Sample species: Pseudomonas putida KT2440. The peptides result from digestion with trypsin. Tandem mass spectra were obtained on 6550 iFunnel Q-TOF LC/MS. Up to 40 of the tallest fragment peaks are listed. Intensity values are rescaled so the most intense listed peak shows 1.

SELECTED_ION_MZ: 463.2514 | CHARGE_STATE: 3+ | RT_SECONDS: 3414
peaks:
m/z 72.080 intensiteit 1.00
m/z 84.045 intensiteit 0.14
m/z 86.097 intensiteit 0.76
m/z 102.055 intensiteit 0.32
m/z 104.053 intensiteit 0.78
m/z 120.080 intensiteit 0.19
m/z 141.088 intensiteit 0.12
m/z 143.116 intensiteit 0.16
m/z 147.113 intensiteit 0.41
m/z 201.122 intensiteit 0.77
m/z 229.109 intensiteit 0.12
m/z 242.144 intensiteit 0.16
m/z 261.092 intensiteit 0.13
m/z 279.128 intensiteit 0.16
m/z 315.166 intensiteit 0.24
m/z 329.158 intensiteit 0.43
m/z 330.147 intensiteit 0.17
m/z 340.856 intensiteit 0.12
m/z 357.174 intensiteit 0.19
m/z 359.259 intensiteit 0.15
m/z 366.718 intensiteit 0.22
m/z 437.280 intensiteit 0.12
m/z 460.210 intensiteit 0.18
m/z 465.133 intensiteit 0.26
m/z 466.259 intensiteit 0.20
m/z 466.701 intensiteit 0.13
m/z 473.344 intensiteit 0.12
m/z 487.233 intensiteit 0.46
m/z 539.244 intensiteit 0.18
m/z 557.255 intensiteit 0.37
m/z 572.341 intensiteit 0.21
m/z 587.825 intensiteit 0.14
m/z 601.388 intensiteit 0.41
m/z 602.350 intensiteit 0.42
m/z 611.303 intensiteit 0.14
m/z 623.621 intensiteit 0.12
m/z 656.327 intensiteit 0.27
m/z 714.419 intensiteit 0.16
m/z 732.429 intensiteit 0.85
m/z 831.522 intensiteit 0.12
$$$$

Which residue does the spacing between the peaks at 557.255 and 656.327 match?
With a residue mass of 99.068, valine (V) matches the gap of 99.072.

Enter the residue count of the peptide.
12 residues.

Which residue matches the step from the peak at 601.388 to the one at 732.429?
Gap of 131.041 observed, consistent with residue mass 131.040 for methionine (M).

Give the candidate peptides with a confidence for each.
DLQEAVMELIVK
Posterior probability: 99%

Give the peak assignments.
72.080: immonium V, 732.429: y6, 104.053: immonium M, 201.122: a2, 86.097: immonium L/I, 601.388: y5, 147.113: y1, 557.255: b5, 102.055: immonium E, 656.327: b6, 366.718: y6 2+, 357.174: b3, 539.244: b5-H2O, 714.419: y6-H2O, 359.259: y3, 84.045: immonium E-H2O

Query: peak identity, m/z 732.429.
The ion y6 gives the peak at m/z 732.429; it corresponds to the last 6 residues (MELIVK), charge 1+.

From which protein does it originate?
S-adenosylmethionine synthase (metK, Q88D60), residues 199 to 210.

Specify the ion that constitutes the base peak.
At m/z 72.080: immonium V, corresponding to the immonium ion of valine.

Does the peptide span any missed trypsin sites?
None were missed.